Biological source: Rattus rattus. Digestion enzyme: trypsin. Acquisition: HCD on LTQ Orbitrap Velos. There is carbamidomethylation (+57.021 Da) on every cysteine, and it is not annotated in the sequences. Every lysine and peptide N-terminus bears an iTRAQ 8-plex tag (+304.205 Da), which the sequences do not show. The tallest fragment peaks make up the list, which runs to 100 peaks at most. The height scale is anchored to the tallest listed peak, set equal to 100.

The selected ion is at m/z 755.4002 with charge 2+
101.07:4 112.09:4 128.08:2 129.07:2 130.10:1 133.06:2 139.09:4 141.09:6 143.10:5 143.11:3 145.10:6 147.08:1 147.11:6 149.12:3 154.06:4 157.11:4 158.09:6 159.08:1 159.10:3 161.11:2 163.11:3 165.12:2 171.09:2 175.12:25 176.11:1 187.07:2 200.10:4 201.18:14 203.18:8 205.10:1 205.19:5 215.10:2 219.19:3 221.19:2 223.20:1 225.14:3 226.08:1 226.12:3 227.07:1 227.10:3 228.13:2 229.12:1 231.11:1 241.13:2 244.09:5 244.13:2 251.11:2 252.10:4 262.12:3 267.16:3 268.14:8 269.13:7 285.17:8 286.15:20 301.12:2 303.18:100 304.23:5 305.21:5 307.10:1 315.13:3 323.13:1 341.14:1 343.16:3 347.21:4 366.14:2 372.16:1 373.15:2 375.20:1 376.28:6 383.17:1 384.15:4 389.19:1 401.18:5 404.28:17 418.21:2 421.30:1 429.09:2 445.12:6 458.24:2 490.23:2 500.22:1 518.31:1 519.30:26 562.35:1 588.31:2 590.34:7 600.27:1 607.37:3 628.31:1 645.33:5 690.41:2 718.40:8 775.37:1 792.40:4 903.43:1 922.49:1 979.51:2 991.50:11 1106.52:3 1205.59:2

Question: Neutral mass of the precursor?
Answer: 1508.786 Da, where the mass equals 2 times (m/z − 1.00728).

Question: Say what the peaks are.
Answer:
y1: 175.12
y2: 303.18
y3: 418.21
y5: 588.31
y6: 645.33
y7: 792.40
y9: 991.50
y10: 1106.52
b1: 404.28
b2: 519.30
b3: 590.34
b4: 718.40
b6: 922.49
b7: 979.51
y1-H2O: 157.11
y1-NH3: 158.09
y2-H2O: 285.17
y2-NH3: 286.15
y3-NH3: 401.18
y6-NH3: 628.31
y7-NH3: 775.37
y8-NH3: 903.43
a1: 376.28
a3: 562.35
a4: 690.41
internal-DA-CO: 159.08
internal-DA: 187.07
internal-AQ: 200.10
internal-FG: 205.10
internal-GGI: 228.13
internal-ID: 229.12
internal-DQ: 244.09
internal-FGG: 262.12
internal-DAQ: 315.13
internal-GGID: 343.16
internal-FGGI: 375.20
immonium Q: 101.07
immonium R-NH3: 112.09
intact tag: 305.21

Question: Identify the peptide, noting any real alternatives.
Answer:
- VDAQFGGIDQR 0.99

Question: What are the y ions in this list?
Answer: y1, y2, y3, y5, y6, y7, y9 and y10.